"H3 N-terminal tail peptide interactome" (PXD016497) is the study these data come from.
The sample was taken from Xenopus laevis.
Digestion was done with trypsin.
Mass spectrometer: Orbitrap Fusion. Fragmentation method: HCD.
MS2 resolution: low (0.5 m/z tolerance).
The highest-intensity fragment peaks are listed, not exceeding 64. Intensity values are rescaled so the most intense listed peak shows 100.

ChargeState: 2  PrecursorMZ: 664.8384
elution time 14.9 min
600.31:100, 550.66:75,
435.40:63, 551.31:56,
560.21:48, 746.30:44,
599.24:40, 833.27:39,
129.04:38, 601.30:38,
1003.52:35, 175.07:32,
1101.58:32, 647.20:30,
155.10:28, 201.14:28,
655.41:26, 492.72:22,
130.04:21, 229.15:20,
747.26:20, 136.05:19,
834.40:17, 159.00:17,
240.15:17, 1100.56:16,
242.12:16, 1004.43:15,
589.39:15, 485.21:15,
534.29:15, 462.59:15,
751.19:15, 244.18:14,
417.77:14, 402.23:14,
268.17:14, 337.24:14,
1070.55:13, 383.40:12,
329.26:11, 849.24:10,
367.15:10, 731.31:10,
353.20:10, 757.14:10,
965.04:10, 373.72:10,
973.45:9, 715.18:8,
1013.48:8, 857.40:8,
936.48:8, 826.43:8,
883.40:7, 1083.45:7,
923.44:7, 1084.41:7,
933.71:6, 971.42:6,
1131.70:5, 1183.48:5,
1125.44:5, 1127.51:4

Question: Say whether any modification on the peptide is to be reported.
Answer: No modification to report.

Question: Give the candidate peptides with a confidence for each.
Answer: VEPGLSPDNSSVK (99%)

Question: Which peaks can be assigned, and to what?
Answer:
129.04	y1-H2O
201.14	a2
229.15	b2
373.72	y7++
383.40	b4
402.23	y4-H2O
534.29	y5
550.66	y11++
746.30	y7
747.26	y7 isotope
833.27	y8
834.40	y8 isotope
1003.52	y10
1004.43	y10 isotope
1083.45	b11
1100.56	y11

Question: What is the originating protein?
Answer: Filamin-A isoform X1 (LOC108704467, A0A8J1LHR3), residues 1019 to 1031.